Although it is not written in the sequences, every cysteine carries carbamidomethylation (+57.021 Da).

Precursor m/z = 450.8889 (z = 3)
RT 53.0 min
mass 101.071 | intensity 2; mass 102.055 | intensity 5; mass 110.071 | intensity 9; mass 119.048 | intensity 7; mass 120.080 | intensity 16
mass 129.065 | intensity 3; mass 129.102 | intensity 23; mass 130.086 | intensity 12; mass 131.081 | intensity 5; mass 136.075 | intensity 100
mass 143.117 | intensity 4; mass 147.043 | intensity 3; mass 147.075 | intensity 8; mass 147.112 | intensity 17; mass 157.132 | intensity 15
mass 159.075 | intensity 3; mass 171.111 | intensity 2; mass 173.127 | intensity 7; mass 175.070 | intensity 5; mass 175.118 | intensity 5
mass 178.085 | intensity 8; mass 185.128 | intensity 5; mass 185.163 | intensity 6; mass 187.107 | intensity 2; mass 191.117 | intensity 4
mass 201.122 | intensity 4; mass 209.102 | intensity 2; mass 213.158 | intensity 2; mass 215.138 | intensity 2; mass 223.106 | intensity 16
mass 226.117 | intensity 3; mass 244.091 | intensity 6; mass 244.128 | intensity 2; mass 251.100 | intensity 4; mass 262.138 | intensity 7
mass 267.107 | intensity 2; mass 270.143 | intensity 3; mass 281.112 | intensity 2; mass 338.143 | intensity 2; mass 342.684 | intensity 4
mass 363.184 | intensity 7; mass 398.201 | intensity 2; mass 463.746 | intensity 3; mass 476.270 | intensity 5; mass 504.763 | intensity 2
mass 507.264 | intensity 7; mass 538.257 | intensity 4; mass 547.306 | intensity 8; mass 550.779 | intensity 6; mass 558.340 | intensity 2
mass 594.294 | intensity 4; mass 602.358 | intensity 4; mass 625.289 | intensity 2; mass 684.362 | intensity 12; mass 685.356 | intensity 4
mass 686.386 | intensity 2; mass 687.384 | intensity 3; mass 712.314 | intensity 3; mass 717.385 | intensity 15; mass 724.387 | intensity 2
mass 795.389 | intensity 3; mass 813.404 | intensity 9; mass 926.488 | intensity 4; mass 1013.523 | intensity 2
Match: YSSSLEHALTDK
P(correct): 99%
Mods: none; Molecular formula: C58H91N15O22; Intensity explained: 71%; Bonds covered: 11 of 11
Fragment assignments:
mass 101.071 | intensity 2 | ion ?; mass 102.055 | intensity 5 | ion imm. E; mass 110.071 | intensity 9 | ion imm. H; mass 119.048 | intensity 7 | ion ?; mass 120.080 | intensity 16 | ion ?
mass 129.065 | intensity 3 | ion ?; mass 129.102 | intensity 23 | ion y1-H2O; mass 130.086 | intensity 12 | ion y1-NH3; mass 131.081 | intensity 5 | ion ?; mass 136.075 | intensity 100 | ion imm. Y
mass 143.117 | intensity 4 | ion ?; mass 147.043 | intensity 3 | ion ?; mass 147.075 | intensity 8 | ion int(SS-CO); mass 147.112 | intensity 17 | ion y1; mass 157.132 | intensity 15 | ion int(AL-CO)
mass 159.075 | intensity 3 | ion ?; mass 171.111 | intensity 2 | ion ?; mass 173.127 | intensity 7 | ion int(SL-CO); mass 175.070 | intensity 5 | ion int(SS); mass 175.118 | intensity 5 | ion ?
mass 178.085 | intensity 8 | ion ?; mass 185.128 | intensity 5 | ion int(AL); mass 185.163 | intensity 6 | ion ?; mass 187.107 | intensity 2 | ion ?; mass 191.117 | intensity 4 | ion ?
mass 201.122 | intensity 4 | ion int(SL); mass 209.102 | intensity 2 | ion int(HA); mass 213.158 | intensity 2 | ion ?; mass 215.138 | intensity 2 | ion int(LT); mass 223.106 | intensity 16 | ion a2
mass 226.117 | intensity 3 | ion ?; mass 244.091 | intensity 6 | ion ?; mass 244.128 | intensity 2 | ion y2-H2O; mass 251.100 | intensity 4 | ion b2; mass 262.138 | intensity 7 | ion y2
mass 267.107 | intensity 2 | ion int(EH); mass 270.143 | intensity 3 | ion ?; mass 281.112 | intensity 2 | ion ?; mass 338.143 | intensity 2 | ion int(EHA); mass 342.684 | intensity 4 | ion y6^2
mass 363.184 | intensity 7 | ion y3; mass 398.201 | intensity 2 | ion y7-H2O^2; mass 463.746 | intensity 3 | ion y8^2; mass 476.270 | intensity 5 | ion y4; mass 504.763 | intensity 2 | ion ?
mass 507.264 | intensity 7 | ion y9^2; mass 538.257 | intensity 4 | ion ?; mass 547.306 | intensity 8 | ion y5; mass 550.779 | intensity 6 | ion y10^2; mass 558.340 | intensity 2 | ion ?
mass 594.294 | intensity 4 | ion y11^2; mass 602.358 | intensity 4 | ion ?; mass 625.289 | intensity 2 | ion ?; mass 684.362 | intensity 12 | ion y6; mass 685.356 | intensity 4 | ion ?
mass 686.386 | intensity 2 | ion ?; mass 687.384 | intensity 3 | ion ?; mass 712.314 | intensity 3 | ion ?; mass 717.385 | intensity 15 | ion ?; mass 724.387 | intensity 2 | ion ?
mass 795.389 | intensity 3 | ion y7-H2O; mass 813.404 | intensity 9 | ion y7; mass 926.488 | intensity 4 | ion y8; mass 1013.523 | intensity 2 | ion y9

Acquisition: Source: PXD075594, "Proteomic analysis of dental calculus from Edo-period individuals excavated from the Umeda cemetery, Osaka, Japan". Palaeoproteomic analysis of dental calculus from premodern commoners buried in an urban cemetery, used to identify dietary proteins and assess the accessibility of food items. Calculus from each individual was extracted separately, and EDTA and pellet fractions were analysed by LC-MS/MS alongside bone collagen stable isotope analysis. Sample details: organism: Homo sapiens; material: dental calculus (archaeological). Enzyme: trypsin. Note that the data were acquired on Q Exactive Plus with HCD fragmentation.